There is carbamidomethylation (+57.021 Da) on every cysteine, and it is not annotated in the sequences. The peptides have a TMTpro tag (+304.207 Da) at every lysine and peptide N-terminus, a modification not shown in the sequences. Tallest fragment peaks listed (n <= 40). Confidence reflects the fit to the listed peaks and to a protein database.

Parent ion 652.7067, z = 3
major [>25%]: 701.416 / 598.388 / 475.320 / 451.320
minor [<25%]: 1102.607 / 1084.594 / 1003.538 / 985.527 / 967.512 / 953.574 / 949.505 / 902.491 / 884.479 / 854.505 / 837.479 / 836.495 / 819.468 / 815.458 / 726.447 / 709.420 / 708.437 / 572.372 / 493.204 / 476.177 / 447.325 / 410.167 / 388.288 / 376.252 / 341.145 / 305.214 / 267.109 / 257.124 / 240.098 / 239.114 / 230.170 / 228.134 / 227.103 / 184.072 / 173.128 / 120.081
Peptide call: AVPENSTVQQFK
Assignment confidence: almost certain
PTMs: only the fixed ones
Formula: C75[13C]14H144N18[15N]4O26
Theoretical neutral mass: 1955.0973 Da
Precursor mass error: +0.5 ppm
Intensity explained: 88%
Cleavages seen: 11 of 11
Protein match: Ubiquilin 2 (Ubqln2, D4AA63)
Protein positions: 47-58
Specificity: one end was not made by the enzyme
Residues the ladder does not order: none
Ion assignments: 120.08: imm(F), 227.10: internal PE, 228.13: internal VQ, 257.12: internal QQ, 305.21: cleaved tag, 341.15: internal PEN, 376.25: b1, 447.33: a2, 451.32: y1, 475.32: b2, 572.37: b3, 598.39: y2, 701.42: b4, 708.44: y3-H2O, 709.42: y3-NH3, 726.45: y3, 815.46: b5, 836.50: y4-H2O, 837.48: y4-NH3, 854.51: y4, 884.48: b6-H2O, 902.49: b6, 953.57: y5, 985.53: b7-H2O, 1003.54: b7, 1084.59: b8-H2O, 1102.61: b8

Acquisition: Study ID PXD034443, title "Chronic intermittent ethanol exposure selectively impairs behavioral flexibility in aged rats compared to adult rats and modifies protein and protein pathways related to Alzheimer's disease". Biological source: Rattus norvegicus. Sample details: material: hippocampus; time: young adult (8 weeks old at start); tmt mix: ethanol gavage and water gavage rats; fraction: 3. Protein cleavage by trypsin. Instrument for these spectra: Q Exactive HF.